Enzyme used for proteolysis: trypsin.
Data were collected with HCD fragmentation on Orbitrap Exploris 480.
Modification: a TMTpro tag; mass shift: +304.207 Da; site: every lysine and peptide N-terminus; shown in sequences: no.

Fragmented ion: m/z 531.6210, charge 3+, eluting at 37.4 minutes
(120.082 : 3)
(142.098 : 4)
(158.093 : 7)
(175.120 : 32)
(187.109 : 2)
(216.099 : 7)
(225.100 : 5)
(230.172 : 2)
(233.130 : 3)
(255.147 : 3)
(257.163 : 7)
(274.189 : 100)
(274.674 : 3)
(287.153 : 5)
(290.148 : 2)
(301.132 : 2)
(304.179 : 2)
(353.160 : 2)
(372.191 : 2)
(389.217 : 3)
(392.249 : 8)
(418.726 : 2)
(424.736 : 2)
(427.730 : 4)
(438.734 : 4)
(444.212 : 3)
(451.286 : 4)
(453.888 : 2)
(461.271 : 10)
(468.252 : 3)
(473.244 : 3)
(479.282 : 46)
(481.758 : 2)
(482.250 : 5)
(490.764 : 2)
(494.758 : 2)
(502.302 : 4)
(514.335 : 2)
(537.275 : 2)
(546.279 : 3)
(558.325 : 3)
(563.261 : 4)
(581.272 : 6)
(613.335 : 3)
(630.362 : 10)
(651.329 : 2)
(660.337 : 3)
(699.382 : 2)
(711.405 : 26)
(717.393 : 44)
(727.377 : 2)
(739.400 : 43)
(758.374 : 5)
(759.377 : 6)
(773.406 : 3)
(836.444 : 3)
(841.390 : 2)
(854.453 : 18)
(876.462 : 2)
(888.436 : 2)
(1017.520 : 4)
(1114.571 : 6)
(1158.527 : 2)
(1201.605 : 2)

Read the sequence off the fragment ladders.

Precursor record: m/z 531.6210 | charge 3+ | neutral mass 1591.841 Da.

y series (read from the C-terminus; start 19.018, water plus a proton):
y1 175.120: +156.102 = R
y2 274.189: +99.069 = V
y3 389.217: +115.028 = D
y4 502.302: +113.085 = L/I
y5 630.362: +128.060 = Q
y6 717.393: +87.031 = S
y7 854.453: +137.060 = H
y8 1017.520: +163.067 = Y
y9 1114.571: +97.051 = P
y10 1201.605: +87.034 = S
Subtract the last y ion from the whole peptide (MH+): 391.24 = S with the terminal +304.21

b series, read from the N-terminus, starting from a proton (1.007):
b1 392.249: +391.242 = S with the terminal +304.21
b2 479.282: +87.033 = S
b4 739.400: +260.118 = a gap that fits L/I + M(+15.99), or P + Y (order open)
b5 876.462: +137.062 = H

The match is SSPYHSQLDVR (calculated mass 1591.828 Da). The masses do not tell L from I, so that choice is not read from the ladders.

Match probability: 0.99
Peak labels: y1-NH3 at 158.093, y1 at 175.120, internal SQ at 216.099, internal HS at 225.100, y2-NH3 at 257.163, y2 at 274.189, internal YH at 301.132, internal HSQ at 353.160, y3-NH3 at 372.191, y3 at 389.217, b1 at 392.249, y7-H2O++ at 418.726, y7++ at 427.730, b5++ at 438.734, internal SQLD at 444.212, a2 at 451.286, b2-H2O at 461.271, b6-H2O++ at 473.244, b2 at 479.282, b6++ at 482.250, y4 at 502.302, b7-H2O++ at 537.275, b7++ at 546.279, b3-H2O at 558.325, y5-NH3 at 613.335, y5 at 630.362, b9-H2O++ at 651.329, b9++ at 660.337, y6-H2O at 699.382, a4 at 711.405, y6 at 717.393, b4 at 739.400, y7-H2O at 836.444, y7 at 854.453, b5 at 876.462, y8 at 1017.520, y9 at 1114.571, y10 at 1201.605